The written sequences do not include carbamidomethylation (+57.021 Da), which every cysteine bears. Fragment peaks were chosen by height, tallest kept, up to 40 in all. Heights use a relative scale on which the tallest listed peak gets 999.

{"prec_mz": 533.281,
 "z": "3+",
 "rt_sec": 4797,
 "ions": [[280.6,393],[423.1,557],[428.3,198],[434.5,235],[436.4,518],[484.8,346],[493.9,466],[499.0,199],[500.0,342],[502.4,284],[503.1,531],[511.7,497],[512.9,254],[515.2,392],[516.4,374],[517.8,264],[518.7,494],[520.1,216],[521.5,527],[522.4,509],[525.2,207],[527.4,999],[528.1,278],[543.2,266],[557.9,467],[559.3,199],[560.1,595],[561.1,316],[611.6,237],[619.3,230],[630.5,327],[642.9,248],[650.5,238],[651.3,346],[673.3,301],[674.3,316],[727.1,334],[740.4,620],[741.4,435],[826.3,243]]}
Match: (pyro)-QWWKDVVLHTFR
Posterior probability: 0.99
Other possibilities: n/a
Mods: cyclisation to pyroglutamate on the N-terminus; Calculated mass: 1596.8201 Da; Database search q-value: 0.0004; Neutral mass: 1596.821 Da
Labelled peaks:
423.1	y3
434.5	y10+++
436.4	y7++
493.9	y8++
520.1	b8++
527.4	parent-H2O+++
543.2	y4-NH3
557.9	y9++
560.1	y4
651.3	y10++
673.3	y5
727.1	b5
826.3	b6

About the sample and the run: Experimental condition: material: liver. The digesting enzyme was trypsin. Precursor fragmentation: CID. MS2 resolution: low (0.5 m/z tolerance).